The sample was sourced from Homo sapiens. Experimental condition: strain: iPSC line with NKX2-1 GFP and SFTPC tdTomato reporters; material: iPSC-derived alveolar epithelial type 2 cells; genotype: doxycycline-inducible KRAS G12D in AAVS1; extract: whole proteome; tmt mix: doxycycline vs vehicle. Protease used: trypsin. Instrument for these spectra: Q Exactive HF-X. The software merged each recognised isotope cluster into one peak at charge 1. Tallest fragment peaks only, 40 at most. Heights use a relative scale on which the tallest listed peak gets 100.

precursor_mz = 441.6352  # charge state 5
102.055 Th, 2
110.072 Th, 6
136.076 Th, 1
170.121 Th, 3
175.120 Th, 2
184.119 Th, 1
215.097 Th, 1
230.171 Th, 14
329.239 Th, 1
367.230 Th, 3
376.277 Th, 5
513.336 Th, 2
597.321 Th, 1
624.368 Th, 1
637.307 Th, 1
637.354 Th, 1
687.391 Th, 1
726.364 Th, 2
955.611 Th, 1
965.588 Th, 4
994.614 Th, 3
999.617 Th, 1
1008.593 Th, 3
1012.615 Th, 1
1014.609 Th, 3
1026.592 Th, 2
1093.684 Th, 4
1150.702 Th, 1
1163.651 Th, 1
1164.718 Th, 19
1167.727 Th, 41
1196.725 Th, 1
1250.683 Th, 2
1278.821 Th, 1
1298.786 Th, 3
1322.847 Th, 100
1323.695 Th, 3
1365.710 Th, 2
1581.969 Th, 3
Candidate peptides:
1. (+229.16)-HTEELDSHLRDEHK(+229.16) (confidence 0.90)
Mods: a TMT 6/10/11-plex tag on the N-terminus and a TMT 6/10/11-plex tag on K14; Molecular formula: C88[13C]8H152N26[15N]2O31; Calculated monoisotopic mass: 2203.1387 Da; Explained intensity: 18%; Bond coverage: 9 of 13; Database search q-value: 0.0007; Source protein: Zinc finger protein 462 (ZNF462, Q96JM2); Position in protein: 2339-2352; Species: Homo sapiens; Precursor neutral mass: 2203.140 Da; Order not shown by the fragments: T2-E3, L9-E12
Explained peaks:
- 102.055: imm E
- 110.072: imm H
- 184.119: b1^2+
- 230.171: intact tag
- 367.230: b1
- 376.277: y1
- 513.336: y2
- 597.321: b3
- 624.368: y3-18
- 726.364: b4
- 1026.592: y6
- 1163.651: y7
- 1250.683: y8
- 1365.710: y9